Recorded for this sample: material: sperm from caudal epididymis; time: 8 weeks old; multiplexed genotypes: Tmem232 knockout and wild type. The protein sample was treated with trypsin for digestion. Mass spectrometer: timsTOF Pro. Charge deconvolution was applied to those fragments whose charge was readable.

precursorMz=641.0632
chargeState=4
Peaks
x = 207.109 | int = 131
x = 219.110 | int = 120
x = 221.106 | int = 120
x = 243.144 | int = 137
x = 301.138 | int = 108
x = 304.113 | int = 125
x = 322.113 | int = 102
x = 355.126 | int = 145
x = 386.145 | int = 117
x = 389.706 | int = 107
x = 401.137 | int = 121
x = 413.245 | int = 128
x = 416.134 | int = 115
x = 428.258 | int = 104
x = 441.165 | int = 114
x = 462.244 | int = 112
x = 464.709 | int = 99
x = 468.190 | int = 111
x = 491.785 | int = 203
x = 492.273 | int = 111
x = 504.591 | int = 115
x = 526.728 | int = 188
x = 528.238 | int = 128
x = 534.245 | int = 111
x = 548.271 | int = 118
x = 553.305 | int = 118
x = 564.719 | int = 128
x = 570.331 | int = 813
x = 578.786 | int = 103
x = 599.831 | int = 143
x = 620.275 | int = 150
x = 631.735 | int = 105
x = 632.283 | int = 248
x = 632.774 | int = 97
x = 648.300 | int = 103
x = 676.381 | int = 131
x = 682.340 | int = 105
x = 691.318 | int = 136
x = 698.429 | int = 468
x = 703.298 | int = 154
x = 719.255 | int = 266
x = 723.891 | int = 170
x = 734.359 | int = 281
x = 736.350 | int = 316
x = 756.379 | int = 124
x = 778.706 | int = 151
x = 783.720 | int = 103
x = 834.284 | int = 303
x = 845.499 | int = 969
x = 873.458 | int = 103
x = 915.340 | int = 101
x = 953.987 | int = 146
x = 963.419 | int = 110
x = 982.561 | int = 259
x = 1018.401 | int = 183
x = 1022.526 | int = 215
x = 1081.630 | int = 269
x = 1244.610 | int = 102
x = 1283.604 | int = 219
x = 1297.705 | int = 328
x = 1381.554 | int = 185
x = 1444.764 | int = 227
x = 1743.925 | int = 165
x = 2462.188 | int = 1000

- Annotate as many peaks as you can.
  int(ESS) = 304.113; y8(2+) = 491.785; y5-NH3 = 553.305; y5 = 570.331; b11(2+) = 632.774; y6 = 698.429; y7 = 845.499; b8-H2O = 915.340; y16(2+) = 953.987; y8 = 982.561; y17(2+) = 1022.526; y9 = 1081.630; y11 = 1297.705; y12 = 1444.764; y15 = 1743.925; y21 = 2462.188

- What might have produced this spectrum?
  VN(+0.98)ESSHYDLAFTDVHFKPGQIR
How sure: good, 90%

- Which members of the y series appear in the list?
  y5, y6, y7, y8, y9, y11, y12, y15, y16, y17 and y21.

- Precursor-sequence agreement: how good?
  Calculation gives m/z 641.0659, hence an error of -4.3 ppm.